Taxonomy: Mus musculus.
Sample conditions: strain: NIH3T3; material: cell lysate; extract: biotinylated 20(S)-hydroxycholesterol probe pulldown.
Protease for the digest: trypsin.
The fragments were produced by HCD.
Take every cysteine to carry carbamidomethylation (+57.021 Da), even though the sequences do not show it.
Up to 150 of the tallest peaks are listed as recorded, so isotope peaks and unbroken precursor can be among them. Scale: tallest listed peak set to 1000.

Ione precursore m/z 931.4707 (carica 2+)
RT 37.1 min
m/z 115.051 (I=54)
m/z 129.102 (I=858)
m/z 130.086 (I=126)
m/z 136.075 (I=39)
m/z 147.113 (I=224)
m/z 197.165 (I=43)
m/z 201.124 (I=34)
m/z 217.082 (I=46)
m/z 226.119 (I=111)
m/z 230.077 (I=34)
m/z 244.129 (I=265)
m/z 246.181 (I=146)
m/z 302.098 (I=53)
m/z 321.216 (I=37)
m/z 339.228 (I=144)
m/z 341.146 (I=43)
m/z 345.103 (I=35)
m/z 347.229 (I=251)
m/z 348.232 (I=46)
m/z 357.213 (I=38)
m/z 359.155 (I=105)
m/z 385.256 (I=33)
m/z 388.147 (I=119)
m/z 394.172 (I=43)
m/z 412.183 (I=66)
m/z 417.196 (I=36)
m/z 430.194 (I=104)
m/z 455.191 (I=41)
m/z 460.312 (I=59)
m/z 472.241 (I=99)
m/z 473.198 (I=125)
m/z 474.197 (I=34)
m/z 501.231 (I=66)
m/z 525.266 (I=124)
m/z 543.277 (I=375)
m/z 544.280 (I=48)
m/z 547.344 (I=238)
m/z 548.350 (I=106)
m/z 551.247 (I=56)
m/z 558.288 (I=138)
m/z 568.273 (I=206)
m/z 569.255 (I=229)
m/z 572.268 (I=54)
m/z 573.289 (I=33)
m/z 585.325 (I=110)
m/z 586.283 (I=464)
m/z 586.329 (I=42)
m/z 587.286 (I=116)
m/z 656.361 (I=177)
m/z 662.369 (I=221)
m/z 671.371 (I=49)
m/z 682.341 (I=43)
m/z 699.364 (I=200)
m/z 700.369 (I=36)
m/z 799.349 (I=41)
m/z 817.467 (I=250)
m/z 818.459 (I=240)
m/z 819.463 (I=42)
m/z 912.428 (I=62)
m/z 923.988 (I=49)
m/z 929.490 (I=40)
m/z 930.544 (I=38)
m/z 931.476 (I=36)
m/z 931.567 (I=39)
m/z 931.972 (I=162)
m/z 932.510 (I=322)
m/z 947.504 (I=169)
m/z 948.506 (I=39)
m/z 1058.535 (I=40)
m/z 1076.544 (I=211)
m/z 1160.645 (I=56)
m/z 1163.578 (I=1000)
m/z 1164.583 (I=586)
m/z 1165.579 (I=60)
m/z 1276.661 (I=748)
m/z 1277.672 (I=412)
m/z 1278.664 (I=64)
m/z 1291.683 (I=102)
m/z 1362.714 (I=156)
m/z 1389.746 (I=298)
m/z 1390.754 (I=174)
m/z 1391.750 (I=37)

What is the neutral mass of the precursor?
1860.927 Da. Working: subtract the proton mass 1.00728 from the m/z, then multiply by 2.

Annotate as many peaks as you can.
  147.113 y1 +K
  246.181 y2 +V
  347.229 y3 +T
  460.312 y4 +L
  547.344 y5 +S
  662.369 y6 +D
  818.459 y8 +GV
  947.504 y9 +E
  1076.544 y10 +E
  1163.578 y11 +S
  1276.661 y12 +I
  1389.746 y13 +L
  115.051 b1 +[Carbamyl]-A
  230.077 b2 +D
  345.103 b3 +D
  473.198 b4 +K
  586.283 b5 +L
  699.364 b6 +I
  129.102 y1-18
  130.086 y1-17
  929.490 y9-18
  1058.535 y10-18
  573.289 y11-18^2
  455.191 b4-18
  568.273 b5-18
  569.255 b5-17
  682.341 b6-17
  558.288 a5
  671.371 a6
  931.476 parent^2
  201.124 int IS
  217.082 int SE
  244.129 int DK
  357.213 int DKL
  359.155 int DDK
  417.196 int DSLT
  472.241 int DDKL
  348.232 y3 M+1
  474.197 b4 M+1
  548.350 y5 M+1
  587.286 b5 M+1
  700.369 b6 M+1
  819.463 y8 M+1
  948.506 y9 M+1
  1164.583 y11 M+1
  1165.579 y11 M+2
  1277.672 y12 M+1
  1278.664 y12 M+2
  1390.754 y13 M+1
  1391.750 y13 M+2

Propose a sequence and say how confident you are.
[Carbamyl]-ADDKLISEEGVDSLTVK (0.90)

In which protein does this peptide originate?
Mitochondrial proton/calcium exchanger protein (Letm1, Q9Z2I0), residues 356 to 372.

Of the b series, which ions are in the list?
b1, b2, b3, b4, b5 and b6.

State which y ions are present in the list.
y1, y2, y3, y4, y5, y6, y8, y9, y10, y11, y12 and y13.

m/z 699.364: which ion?
The annotation at m/z 699.364 is b6, which stands for the first 6 residues (ADDKLI), charge 1+.